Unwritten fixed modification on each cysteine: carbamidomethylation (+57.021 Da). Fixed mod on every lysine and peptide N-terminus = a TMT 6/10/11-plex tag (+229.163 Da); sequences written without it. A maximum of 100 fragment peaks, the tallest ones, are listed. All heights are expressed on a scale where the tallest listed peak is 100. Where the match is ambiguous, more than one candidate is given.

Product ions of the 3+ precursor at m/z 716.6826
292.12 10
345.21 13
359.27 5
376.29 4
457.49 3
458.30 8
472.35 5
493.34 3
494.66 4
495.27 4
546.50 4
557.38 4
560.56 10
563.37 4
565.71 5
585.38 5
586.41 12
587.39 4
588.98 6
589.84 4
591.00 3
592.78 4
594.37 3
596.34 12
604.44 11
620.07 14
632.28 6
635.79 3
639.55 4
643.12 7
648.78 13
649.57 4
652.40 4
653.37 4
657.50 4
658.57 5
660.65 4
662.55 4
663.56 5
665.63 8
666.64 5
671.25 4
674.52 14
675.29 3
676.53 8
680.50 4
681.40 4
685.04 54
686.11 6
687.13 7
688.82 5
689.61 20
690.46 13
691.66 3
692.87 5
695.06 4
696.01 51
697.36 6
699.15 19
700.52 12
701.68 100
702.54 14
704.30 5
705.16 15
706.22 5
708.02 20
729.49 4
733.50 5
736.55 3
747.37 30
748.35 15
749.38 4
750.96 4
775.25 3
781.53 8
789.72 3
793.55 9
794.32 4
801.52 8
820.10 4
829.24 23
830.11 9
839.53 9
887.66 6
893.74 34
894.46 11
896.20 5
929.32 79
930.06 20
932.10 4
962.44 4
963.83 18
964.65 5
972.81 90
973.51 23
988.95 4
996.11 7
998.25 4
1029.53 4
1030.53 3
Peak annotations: 292.12 = y2+ +SW; 563.37 = y5+ +AEA; 747.37 = y7+ +PS; 1029.53 = y10+ +GPQ; 594.37 = b3+ +VQH; 560.56 = b8++; 701.68 = b11++ +GPQ; 793.55 = b13++ +PS; 829.24 = b14++ +A; 893.74 = b15++ +E; 929.32 = b16++ +A; 972.81 = b17++ +S; 345.21 = y3-H2O+; 748.35 = y7+ iso1; 1030.53 = y10+ iso1
Interpretation: VQHAPPEMGPQPSAEASW
Assignment confidence: 0.99
Mods: only the fixed ones
Calculated monoisotopic mass: 2147.0309 Da
Mass error: -2.3 ppm
Backbone bonds with an ion: 8 of 17
From protein: S-arrestin (Sag, P20443)
Residues: 178-195
Precursor neutral mass: 2147.026 Da
Specificity: one end was not made by the enzyme

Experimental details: The sample material stems from Mus musculus. Proteolysis was carried out with trypsin. Mass spectrometer: Orbitrap Fusion Lumos. Fragmentation method: CID. Fragment m/z values are accurate only to about 0.5.